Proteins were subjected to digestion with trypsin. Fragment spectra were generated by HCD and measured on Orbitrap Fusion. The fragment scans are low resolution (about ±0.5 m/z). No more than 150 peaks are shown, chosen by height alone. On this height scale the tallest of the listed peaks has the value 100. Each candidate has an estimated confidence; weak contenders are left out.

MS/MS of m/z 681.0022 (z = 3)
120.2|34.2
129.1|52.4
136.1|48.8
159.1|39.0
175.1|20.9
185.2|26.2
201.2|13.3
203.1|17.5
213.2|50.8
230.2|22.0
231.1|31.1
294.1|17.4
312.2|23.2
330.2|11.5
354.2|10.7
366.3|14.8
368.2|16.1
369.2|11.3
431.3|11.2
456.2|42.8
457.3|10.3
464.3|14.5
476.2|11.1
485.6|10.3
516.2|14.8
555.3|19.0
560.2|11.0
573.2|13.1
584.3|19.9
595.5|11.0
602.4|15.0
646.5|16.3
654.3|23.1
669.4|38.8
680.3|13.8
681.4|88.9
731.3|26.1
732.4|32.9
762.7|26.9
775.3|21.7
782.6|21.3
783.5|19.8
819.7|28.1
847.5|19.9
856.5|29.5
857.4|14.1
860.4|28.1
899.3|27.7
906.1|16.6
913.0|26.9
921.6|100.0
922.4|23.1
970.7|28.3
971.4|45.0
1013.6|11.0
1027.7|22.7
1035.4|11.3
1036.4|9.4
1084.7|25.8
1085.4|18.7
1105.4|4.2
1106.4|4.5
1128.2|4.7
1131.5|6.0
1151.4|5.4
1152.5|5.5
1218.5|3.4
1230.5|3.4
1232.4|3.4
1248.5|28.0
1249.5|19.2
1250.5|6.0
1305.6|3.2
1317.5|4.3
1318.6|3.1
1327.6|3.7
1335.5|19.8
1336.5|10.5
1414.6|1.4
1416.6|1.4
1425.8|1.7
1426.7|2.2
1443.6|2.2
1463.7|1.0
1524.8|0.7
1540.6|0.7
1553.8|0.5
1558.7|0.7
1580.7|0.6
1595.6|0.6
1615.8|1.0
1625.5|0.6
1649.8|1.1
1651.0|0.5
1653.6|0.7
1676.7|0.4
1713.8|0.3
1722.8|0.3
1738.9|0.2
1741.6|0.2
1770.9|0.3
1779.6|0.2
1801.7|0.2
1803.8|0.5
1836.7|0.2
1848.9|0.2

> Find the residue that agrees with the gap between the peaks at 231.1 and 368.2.
Delta = 137.1; match: histidine (H) (residue mass 137.1).

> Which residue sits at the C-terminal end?
V = valine.

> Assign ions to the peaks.
y2 +LV	231.1
y3 +H	368.2
y5 +TD	584.3
y6 +F	731.3
y6++	366.3
y7 +E	860.4
y9 +YQ	1151.4
y10 +P	1248.5
y11 +S	1335.5
y12 +K	1463.7
y12++	732.4
y14++ +FT	856.5
b3 +ETV	330.2
b6++ +FTK	354.2
b13	1558.7
y2-H2O	213.2
y8-NH3	971.4
y10-H2O	1230.5
y14-H2O++	847.5
b3-H2O	312.2
b5-H2O	560.2
b7-H2O	775.3
a2	203.1
y15++ or b15++	906.1
immonium F	120.2
immonium Y	136.1
y10 iso1	1249.5
y11 iso1	1336.5

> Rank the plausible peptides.
ETVFTKSPYQEFTDHLV
Posterior probability: 99%

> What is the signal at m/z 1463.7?
m/z 1463.7 is y12: the last 12 residues (KSPYQEFTDHLV), charge 1+.